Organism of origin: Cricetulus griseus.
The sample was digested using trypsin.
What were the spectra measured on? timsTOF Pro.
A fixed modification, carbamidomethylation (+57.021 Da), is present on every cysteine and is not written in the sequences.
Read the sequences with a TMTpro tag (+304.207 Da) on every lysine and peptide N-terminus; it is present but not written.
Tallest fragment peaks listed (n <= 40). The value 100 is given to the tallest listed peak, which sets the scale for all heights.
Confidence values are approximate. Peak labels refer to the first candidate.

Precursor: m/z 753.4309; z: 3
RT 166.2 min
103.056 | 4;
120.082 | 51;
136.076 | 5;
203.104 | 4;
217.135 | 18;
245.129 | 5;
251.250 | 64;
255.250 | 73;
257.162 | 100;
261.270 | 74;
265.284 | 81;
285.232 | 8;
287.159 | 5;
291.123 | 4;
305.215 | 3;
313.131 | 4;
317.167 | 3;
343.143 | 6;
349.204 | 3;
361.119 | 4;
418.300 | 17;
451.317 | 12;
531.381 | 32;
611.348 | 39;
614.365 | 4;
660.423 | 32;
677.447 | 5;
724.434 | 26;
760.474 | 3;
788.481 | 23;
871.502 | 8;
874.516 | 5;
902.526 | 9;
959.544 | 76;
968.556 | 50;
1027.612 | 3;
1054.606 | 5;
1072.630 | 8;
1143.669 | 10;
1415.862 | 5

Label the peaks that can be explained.
m/z 959.544: b6
m/z 120.082: imm F
m/z 968.556: y5
m/z 611.348: y2
m/z 660.423: b3
m/z 531.381: b2
m/z 724.434: y3
m/z 788.481: b4
m/z 217.135: FP-CO internal
m/z 418.300: b1
m/z 451.317: y1
m/z 1143.669: b8
m/z 902.526: b5
m/z 871.502: y4
m/z 1072.630: b7
m/z 245.129: FP internal
m/z 305.215: whole tag

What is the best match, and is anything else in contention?
1. LLEQNGLAFPFICK | near certain

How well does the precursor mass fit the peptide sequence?
Error in ppm: -3.6 (calculated m/z 753.4336).

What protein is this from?
Inositol-tetrakisphosphate 1-kinase (Itpk1, A0A8C2LCZ8), residues 144 to 157 (not unique: other genes encoding it, 1).

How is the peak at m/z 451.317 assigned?
That peak, m/z 451.317, is y1: the last residue (K), charge 1+.